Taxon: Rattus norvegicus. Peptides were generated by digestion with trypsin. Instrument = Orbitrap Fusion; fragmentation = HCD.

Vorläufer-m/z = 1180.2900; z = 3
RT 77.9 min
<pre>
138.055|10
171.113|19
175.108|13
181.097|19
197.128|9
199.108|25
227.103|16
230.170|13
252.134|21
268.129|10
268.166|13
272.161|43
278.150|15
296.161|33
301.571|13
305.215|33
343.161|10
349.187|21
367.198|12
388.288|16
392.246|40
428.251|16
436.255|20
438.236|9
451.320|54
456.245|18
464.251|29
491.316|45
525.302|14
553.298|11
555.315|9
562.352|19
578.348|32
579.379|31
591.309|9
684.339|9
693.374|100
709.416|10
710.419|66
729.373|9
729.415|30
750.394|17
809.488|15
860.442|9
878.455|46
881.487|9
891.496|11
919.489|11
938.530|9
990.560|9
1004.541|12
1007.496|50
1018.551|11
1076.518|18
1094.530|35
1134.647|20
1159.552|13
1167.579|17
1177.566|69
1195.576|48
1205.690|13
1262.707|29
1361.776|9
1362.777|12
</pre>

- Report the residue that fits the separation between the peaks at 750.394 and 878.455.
  For a gap of 128.061, the match is glutamine (Q), with residue mass 128.059.

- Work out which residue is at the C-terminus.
  Lysine, i.e. K.

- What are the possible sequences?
  [TMTpro]-SVSDGQESTPPTPAPTSGIVGALM[Oxidation]EVMQK[TMTpro]
Chance of being right: 0.90

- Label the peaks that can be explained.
  b4 (693.374); b9-H2O (1177.566); y3 (710.419); y1 (451.320); b7 (1007.496); b9 (1195.576); b6 (878.455); b2 (491.316); b1 (392.246); b8 (1094.530); int TPP (296.161); cleaved tag (305.215); b3 (578.348); y2 (579.379); int PPTPA (464.251); y9-CH4SO (1262.707); int TP (199.108); y7-CH4SO (1134.647); int TP-H2O (181.097); y2-NH3 (562.352); int GI (171.113); int PTSGI (456.245); b8-H2O (1076.518); b5 (750.394); a9 (1167.579); int TPP-H2O (278.150); y4 (809.488); y8-CH4SO (1205.690); y10-CH4SO M+1 (1362.777); int PTPA (367.198); int PTSG (343.161); y10-CH4SO (1361.776); int PTSGIV (555.315); y7-NH3^2 (591.309); b6-H2O (860.442); y5 (938.530)

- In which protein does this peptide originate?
  Actin nucleation-promoting factor WASL (Wasl, O08816), residues 445 to 473; number of other genes with the same peptide: 1.

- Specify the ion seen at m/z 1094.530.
  That's b8 at m/z 1094.530, in other words the first 8 residues (SVSDGQES), charge 1+.

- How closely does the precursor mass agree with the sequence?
  Calculated m/z 1180.2803 implies an error of +8.2 ppm.

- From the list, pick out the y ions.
  y1, y2, y3, y4 and y5.